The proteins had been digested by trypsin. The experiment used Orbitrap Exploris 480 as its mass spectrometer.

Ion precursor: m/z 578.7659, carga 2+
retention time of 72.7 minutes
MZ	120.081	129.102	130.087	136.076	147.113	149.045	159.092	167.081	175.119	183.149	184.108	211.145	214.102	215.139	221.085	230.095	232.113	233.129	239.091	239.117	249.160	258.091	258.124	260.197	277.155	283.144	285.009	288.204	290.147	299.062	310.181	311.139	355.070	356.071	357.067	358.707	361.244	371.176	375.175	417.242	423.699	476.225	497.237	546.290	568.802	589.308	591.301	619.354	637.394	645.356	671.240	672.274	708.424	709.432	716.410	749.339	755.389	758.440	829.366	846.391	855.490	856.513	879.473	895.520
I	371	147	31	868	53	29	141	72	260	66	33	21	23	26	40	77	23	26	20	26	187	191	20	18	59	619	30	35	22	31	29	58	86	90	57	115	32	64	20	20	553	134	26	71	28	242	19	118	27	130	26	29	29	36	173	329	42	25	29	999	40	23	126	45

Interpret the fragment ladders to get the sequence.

The precursor is at m/z 578.7659, its charge is 2+, and its neutral mass is 1155.517 Da.

y ions, from the C-terminus, starting at water plus a proton (19.018):
y1 175.119: +156.101 = R
y2 290.147: +115.028 = D
y3 476.225: +186.078 = W
y4 589.308: +113.083 = L/I
y5 749.339: +160.031 = C(+57.02)
y6 846.391: +97.052 = P
Difference between MH+ and the last y ion: 310.13 = tentatively F + Y, order unknown

Partial sequence: <gap 310.13>PC[+57.0215]LWDR. L is written for L/I.

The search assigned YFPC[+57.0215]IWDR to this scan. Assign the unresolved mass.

YF accounts for the 310.13 gap (calc. 310.132).
Peptide mass: 1155.517 Da (calculated).

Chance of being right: 0.99
Assigned peaks: 120.081 imm. F, 136.076 imm. Y, 159.092 imm. W, 175.119 y1, 230.095 int(PC[+57.0215]-CO), 258.091 int(PC[+57.0215]), 283.144 a2, 290.147 y2, 311.139 b2, 371.176 int(PC[+57.0215]I), 375.175 y5^2+, 423.699 y6^2+, 476.225 y3, 497.237 y7^2+, 589.308 y4, 749.339 y5, 829.366 y6-NH3, 846.391 y6